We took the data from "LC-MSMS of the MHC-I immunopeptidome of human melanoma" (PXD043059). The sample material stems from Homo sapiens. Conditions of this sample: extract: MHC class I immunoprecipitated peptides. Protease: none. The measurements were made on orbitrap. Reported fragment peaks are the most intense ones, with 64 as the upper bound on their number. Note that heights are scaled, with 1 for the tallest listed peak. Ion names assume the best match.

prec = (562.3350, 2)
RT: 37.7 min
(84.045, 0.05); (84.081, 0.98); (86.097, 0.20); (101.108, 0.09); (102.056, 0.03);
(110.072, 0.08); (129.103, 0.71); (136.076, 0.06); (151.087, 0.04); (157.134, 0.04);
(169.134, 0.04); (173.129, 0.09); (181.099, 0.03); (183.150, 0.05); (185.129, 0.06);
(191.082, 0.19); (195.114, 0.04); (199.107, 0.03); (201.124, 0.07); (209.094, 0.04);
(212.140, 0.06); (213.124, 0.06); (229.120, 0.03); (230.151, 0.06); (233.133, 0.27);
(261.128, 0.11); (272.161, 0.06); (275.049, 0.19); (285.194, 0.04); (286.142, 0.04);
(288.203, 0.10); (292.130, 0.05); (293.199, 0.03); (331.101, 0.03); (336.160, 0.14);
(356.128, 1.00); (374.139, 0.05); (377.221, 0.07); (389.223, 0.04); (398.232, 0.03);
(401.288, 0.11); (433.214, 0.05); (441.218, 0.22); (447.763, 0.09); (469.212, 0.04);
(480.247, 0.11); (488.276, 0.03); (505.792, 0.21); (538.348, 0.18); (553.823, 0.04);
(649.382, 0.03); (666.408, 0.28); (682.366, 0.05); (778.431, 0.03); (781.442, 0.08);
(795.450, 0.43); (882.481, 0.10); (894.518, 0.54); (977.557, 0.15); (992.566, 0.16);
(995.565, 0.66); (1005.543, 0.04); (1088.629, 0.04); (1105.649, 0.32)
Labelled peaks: 288.203 y2 +RL, 401.288 y3 +L, 538.348 y4 +H, 666.408 y5 +Q, 795.450 y6 +E, 398.232 y6(2+), 894.518 y7 +V, 447.763 y7(2+), 995.565 y8 +T, 230.151 b2 +KT, 992.566 b8, 649.382 y5-NH3, 389.223 y6-H2O(2+), 977.557 y8-H2O, 212.140 b2-H2O, 213.124 b2-NH3, 488.276 b8-NH3(2+), 101.108 a1, 553.823 prec-NH3(2+), 84.045 E-H2O immonium, 84.081 K-NH3 immonium, 86.097 L/I immonium, 102.056 E immonium, 110.072 H immonium
Interpretation: KTVEQHLRL
Probability correct: 99%
Calculated monoisotopic mass: 1122.6509 Da
Matched intensity: 48%
Backbone bonds with an ion: 8 of 8
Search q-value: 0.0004
Species: Homo sapiens
Stretches of unproven order: none